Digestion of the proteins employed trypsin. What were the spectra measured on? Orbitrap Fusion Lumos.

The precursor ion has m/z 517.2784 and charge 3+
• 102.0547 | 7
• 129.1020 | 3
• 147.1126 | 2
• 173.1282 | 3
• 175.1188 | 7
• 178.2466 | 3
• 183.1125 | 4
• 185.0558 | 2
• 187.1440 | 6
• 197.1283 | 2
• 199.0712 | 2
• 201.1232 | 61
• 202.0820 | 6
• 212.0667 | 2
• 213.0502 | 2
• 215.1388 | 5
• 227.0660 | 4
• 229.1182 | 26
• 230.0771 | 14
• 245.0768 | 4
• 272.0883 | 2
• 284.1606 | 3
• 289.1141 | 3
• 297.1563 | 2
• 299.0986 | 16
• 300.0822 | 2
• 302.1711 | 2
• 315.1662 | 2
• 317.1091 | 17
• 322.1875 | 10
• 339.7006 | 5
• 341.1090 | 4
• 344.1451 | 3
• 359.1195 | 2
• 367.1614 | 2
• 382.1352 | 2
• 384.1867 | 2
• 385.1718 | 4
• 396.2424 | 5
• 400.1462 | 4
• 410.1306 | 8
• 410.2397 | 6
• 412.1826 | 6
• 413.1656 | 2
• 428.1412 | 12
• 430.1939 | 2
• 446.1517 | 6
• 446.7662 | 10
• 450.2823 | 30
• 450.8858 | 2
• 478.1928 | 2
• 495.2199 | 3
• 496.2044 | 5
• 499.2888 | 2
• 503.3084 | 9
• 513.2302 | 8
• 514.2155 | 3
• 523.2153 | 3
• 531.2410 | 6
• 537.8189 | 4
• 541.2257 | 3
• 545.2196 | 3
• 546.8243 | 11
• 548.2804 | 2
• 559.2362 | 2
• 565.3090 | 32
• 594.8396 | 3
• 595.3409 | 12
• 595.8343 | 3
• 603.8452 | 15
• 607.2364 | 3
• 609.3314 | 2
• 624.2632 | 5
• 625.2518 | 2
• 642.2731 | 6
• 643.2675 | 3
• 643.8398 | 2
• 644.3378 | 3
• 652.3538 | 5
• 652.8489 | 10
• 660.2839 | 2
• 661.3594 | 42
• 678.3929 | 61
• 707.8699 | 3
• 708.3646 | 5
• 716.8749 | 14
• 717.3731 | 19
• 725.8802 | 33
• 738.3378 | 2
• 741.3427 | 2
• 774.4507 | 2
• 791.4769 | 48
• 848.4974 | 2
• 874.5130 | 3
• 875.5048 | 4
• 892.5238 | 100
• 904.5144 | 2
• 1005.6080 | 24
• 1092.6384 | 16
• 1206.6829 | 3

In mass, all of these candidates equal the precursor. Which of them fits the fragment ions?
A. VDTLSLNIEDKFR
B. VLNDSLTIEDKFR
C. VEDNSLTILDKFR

C, namely VEDNSLTILDKFR. Matched fragment ions of the b and y series: 5 for A, 5 for B and 21 for C.

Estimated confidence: 99%
Identified fragments:
ion	m/z
E immonium	102.0547
y1	175.1188
internal LT-CO	187.1440
internal LT-H2O	197.1283
a2	201.1232
internal NS	202.0820
internal LT	215.1388
internal ED-H2O	227.0660
b2	229.1182
internal DN	230.0771
internal ED	245.0768
internal SLT-H2O	284.1606
internal NSL-H2O	297.1563
internal DNS-H2O	299.0986
internal SLT	302.1711
internal NSL	315.1662
internal DNS	317.1091
y2	322.1875
y5++	339.7006
internal EDN-H2O	341.1090
b3	344.1451
internal EDN	359.1195
y6++	396.2424
internal DNSL	430.1939
internal EDNS	446.1517
y7++	446.7662
y3	450.2823
y8++	503.3084
y9-H2O++	537.8189
b5	545.2196
y9++	546.8243
y4-NH3	548.2804
y4	565.3090
y10-H2O++	594.8396
y10++	603.8452
y11-H2O++	652.3538
y11-NH3++	652.8489
y11++	661.3594
y5	678.3929
y12-H2O++	716.8749
y12-NH3++	717.3731
y12++	725.8802
b7-H2O	741.3427
y6-NH3	774.4507
y6	791.4769
y7-H2O	874.5130
y7-NH3	875.5048
y7	892.5238
y8	1005.6080
y9	1092.6384
y10	1206.6829